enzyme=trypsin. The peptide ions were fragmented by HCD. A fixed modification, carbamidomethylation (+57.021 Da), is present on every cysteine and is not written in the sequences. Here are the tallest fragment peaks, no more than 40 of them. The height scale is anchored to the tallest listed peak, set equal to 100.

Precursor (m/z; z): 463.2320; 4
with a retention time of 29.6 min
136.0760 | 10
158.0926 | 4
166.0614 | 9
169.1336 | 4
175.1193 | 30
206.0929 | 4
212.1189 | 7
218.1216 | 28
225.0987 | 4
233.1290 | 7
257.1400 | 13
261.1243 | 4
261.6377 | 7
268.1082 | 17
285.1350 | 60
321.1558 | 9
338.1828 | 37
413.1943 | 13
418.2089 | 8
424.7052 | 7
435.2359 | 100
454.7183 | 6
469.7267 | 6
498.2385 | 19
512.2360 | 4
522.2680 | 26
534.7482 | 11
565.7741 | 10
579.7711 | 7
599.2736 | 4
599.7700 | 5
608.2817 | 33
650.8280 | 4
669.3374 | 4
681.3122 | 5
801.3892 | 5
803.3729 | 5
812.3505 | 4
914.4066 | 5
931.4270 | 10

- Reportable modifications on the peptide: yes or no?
  Nope.

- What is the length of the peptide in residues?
  Peptide length = 16 residues.

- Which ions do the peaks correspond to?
  175.1193 y1 +R, 338.1828 y2 +Y, 435.2359 y3 +P, 218.1216 y3 2+, 522.2680 y4 +S, 261.6377 y4 2+, 285.1350 b2 +FH, 413.1943 b3 +Q, 801.3892 b7, 469.7267 b8 2+ +H, 498.2385 b9 2+ +G, 579.7711 b10 2+ +Y, 608.2817 b11 2+ +G, 158.0926 y1-NH3, 321.1558 y2-NH3, 418.2089 y3-NH3, 599.2736 b11-H2O 2+, 599.7700 b11-NH3 2+, 257.1400 a2, 225.0987 internal SH, 233.1290 internal PY-CO, 261.1243 internal PY, 136.0760 imm. Y

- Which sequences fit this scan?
  FHQTSLSHGYGLSPYR (confidence 99%)

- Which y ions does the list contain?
  y1, y2, y3 and y4.

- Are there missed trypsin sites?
  The peptide contains none.

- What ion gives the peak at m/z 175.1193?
  The identity of the m/z 175.1193 peak is y1: the last residue (R), charge 1+.

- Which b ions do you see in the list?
  b2, b3, b7, b8, b9, b10 and b11.